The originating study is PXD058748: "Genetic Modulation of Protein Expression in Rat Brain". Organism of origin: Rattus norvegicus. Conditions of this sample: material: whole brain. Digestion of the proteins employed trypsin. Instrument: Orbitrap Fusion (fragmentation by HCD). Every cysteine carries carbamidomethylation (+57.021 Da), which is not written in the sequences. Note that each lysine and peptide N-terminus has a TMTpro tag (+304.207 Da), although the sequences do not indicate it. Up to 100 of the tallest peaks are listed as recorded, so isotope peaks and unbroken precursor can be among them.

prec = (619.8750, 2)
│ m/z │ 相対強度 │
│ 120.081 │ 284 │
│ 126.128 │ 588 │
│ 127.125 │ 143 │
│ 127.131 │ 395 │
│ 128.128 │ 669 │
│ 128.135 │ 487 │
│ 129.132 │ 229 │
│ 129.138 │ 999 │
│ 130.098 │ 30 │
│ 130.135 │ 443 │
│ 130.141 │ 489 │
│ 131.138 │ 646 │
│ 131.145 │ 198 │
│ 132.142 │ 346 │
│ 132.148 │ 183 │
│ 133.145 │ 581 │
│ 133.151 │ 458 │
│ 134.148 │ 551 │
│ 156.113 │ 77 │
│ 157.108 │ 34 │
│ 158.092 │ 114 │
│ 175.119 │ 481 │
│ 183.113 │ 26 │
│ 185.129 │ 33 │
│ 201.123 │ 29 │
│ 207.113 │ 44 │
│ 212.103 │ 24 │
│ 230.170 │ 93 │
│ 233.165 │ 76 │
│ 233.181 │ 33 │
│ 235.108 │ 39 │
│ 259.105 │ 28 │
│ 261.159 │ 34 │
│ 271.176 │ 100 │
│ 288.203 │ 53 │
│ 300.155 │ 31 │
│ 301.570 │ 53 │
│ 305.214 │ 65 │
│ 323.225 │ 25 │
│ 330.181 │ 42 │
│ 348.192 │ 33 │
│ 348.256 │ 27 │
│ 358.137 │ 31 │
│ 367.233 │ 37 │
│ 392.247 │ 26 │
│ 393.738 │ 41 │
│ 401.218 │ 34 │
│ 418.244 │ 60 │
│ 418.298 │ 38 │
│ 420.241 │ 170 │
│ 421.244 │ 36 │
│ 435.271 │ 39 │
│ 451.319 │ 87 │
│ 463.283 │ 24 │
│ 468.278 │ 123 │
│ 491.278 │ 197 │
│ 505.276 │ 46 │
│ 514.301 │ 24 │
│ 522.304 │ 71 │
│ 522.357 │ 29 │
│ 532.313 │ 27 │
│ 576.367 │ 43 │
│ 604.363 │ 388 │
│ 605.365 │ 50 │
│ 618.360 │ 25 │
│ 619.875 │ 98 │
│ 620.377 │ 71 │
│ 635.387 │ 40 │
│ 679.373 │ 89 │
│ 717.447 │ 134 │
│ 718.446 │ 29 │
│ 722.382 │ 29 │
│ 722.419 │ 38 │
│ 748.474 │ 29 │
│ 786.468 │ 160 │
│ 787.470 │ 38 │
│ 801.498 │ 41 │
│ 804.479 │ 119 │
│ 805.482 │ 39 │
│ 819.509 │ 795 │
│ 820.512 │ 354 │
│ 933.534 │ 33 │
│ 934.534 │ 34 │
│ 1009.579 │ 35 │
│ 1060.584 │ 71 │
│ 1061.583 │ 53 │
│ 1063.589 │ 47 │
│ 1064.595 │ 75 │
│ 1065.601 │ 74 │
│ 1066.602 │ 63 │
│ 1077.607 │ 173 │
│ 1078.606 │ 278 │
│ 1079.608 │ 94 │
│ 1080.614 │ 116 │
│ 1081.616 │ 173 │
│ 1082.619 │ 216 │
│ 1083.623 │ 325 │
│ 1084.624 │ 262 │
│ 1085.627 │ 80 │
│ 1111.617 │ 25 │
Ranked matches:
  DALISFLR (0.99)
Modifications: only the fixed ones
Chemical formula: C51[13C]7H96N12[15N]2O15
Precursor error: -0.1 ppm
Share of listed intensity explained: 79%
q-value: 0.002
Identified fragments: 120.081 imm F, 126.128 tag reporter, 127.125 tag reporter, 127.131 tag reporter, 128.128 tag reporter, 128.135 tag reporter, 129.132 tag reporter, 129.138 tag reporter, 130.135 tag reporter, 130.141 tag reporter, 131.138 tag reporter, 131.145 tag reporter, 132.142 tag reporter, 132.148 tag reporter, 133.145 tag reporter, 133.151 tag reporter, 134.148 tag reporter, 157.108 y1-H2O, 158.092 y1-NH3, 175.119 y1, 183.113 IS-H2O internal, 185.129 AL internal, 201.123 IS internal, 207.113 SF-CO internal, 233.165 FL-CO internal, 235.108 SF internal, 261.159 FL internal, 271.176 y2-NH3, 288.203 y2, 305.214 tag ion, 330.181 ISF-H2O internal, 348.192 ISF internal, 392.247 a1, 418.244 y3-NH3, 420.241 b1, 421.244 b1 iso1, 435.271 y3, 463.283 a2, 491.278 b2, 505.276 y4-NH3, 522.304 y4, 576.367 a3, 604.363 b3, 605.365 b3 iso1, 619.875 p++, 620.377 p++ iso1, 635.387 y5, 717.447 b4, 718.446 b4 iso1, 748.474 y6, 786.468 b5-H2O, 787.470 b5-H2O iso1, 801.498 y7-H2O, 804.479 b5, 805.482 b5 iso1, 819.509 y7, 820.512 y7 iso1, 933.534 b6-H2O, 934.534 b6-H2O iso1